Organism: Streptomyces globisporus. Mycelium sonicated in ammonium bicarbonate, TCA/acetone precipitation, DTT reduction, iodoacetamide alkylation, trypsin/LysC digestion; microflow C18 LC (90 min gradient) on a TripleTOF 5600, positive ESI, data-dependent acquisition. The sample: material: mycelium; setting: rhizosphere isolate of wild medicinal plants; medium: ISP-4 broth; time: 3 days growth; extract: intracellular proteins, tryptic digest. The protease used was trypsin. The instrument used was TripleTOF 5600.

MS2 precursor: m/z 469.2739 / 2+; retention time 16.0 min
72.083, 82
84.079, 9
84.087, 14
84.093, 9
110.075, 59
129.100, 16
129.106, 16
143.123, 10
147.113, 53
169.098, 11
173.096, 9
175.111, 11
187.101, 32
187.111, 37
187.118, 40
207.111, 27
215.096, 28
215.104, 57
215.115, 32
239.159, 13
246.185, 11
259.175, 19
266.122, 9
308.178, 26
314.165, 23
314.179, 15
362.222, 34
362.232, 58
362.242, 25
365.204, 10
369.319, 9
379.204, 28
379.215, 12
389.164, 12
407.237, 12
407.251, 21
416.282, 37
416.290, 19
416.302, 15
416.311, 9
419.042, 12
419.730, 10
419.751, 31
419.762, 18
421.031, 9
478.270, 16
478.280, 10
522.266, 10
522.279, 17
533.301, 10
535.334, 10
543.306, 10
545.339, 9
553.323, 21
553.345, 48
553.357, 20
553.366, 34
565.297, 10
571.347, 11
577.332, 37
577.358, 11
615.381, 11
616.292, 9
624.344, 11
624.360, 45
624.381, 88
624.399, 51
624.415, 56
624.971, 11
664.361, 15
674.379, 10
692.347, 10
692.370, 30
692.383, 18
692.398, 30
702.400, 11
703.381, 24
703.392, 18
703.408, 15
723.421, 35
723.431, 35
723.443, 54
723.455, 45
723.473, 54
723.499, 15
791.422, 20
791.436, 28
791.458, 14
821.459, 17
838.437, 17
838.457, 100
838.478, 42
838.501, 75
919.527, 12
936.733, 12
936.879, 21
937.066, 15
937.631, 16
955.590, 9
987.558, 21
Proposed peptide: VDVAHGLVK, 99%
Theoretical neutral mass: 936.5393 Da | Error: -6.4 ppm | Explained intensity: 28% | Cleavages seen: 7 of 8 | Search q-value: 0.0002 | Precursor neutral mass: 936.533 Da | Order not fixed by the main ion series: G6-L7
Assignments:
- 72.083: imm(V)
- 147.113: y1
- 187.111: a2
- 215.104: b2
- 246.185: y2
- 314.165: b3
- 362.232: y7^2+
- 407.237: internal-HGLV
- 416.290: y4
- 419.751: y8^2+
- 522.266: b5
- 553.345: y5
- 624.381: y6
- 692.370: b7
- 723.455: y7
- 791.436: b8
- 821.459: y8-NH3
- 838.478: y8